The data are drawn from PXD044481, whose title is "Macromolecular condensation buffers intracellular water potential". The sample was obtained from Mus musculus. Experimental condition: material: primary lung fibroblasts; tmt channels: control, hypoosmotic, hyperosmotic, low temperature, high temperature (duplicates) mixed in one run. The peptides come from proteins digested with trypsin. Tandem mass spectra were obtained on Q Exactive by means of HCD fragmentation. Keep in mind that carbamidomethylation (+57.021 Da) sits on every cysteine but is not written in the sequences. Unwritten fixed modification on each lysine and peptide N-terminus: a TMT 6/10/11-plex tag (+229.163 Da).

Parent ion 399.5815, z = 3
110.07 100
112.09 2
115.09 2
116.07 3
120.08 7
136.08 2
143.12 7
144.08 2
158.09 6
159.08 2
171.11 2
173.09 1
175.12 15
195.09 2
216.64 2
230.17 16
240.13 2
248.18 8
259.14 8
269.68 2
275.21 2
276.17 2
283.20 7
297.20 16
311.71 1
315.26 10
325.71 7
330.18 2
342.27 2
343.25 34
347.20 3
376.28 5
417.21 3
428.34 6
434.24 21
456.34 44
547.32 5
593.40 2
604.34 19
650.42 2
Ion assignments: 175.12 (y(1) +R) | 276.17 (y(2) +T) | 347.20 (y(3) +A) | 434.24 (y(4) +S) | 547.32 (y(5) +I) | 604.34 (y(6) +G) | 343.25 (b(1) +L) | 456.34 (b(2) +L) | 593.40 (b(3) +H) | 297.20 (b(3)++) | 650.42 (b(4) +G) | 325.71 (b(4)++) | 158.09 (y(1)-NH3) | 259.14 (y(2)-NH3) | 330.18 (y(3)-NH3) | 417.21 (y(4)-NH3) | 315.26 (a(1)) | 428.34 (a(2)) | 143.12 (int(GI-CO)) | 159.08 (int(SA)) | 171.11 (int(GI)) | 173.09 (int(AT)) | 195.09 (int(HG)) | 110.07 (H immonium) | 112.09 (R-NH3 immonium) | 230.17 (cleaved tag)
Candidates, best first:
1. LLHGISATR | almost certain, 99%
Mods: only the fixed ones
Elemental formula: C50[13C]4H94N15[15N]O14
Explained intensity: 88%
Bond coverage: 8 of 8
Source protein: Probable RNA/DNA demethylase ALKBH6 (Alkbh6, Q8K2U2)
Species: Mus musculus
Observed mass: 1195.723 Da
Stretches of unproven order: none